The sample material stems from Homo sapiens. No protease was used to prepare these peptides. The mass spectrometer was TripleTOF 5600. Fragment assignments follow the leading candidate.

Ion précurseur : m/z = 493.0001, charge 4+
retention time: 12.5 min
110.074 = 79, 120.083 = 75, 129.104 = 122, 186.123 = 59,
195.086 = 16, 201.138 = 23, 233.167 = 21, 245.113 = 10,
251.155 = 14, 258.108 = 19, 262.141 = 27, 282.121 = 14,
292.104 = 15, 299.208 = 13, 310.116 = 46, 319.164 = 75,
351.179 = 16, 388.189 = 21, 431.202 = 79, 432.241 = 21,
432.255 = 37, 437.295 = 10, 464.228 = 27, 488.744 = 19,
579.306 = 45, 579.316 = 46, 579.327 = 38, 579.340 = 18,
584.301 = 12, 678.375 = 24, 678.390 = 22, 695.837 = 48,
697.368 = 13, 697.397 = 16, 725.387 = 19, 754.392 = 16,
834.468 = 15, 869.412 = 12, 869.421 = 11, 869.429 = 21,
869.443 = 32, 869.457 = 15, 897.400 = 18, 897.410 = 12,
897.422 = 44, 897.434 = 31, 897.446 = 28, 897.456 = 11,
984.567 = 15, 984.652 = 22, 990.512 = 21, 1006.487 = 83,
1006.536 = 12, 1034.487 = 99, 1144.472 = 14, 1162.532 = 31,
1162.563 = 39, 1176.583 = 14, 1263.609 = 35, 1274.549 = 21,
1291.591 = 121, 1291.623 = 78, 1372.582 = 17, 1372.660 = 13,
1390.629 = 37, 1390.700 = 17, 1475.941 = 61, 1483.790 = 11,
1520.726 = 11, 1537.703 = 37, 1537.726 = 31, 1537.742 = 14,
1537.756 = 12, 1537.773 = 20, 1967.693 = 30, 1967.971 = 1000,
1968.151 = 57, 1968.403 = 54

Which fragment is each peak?
110.07: Imm-H, 120.08: Imm-F, 245.11: y2-NH3, 262.14: y2, 282.12: a3, 292.10: b3-H2O, 299.21: internal LGK, 310.12: b3, 319.16: y3, 388.19: b10+++, 431.20: b11+++, 432.24: y4, 464.23: b12+++, 488.74: p-NH3++++, 579.32: y5, 678.38: y6, 695.84: b12++, 869.44: a8, 897.43: b8, 1034.49: b9, 1162.56: b10, 1274.55: b11-NH3, 1291.59: b11, 1372.66: b12-H2O, 1520.73: b13-NH3, 1537.73: b13

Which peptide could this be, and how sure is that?
  DGHLNRGFHQEVFLGKD (99%)

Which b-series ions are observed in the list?
b3, b8, b9, b10, b11, b12 and b13.

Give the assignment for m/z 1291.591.
Ion b11 is the peak at m/z 1291.591: the first 11 residues (DGHLNRGFHQE), charge 1+.

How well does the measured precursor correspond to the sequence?
The theoretical m/z is 492.9973, which gives an error of +5.6 ppm.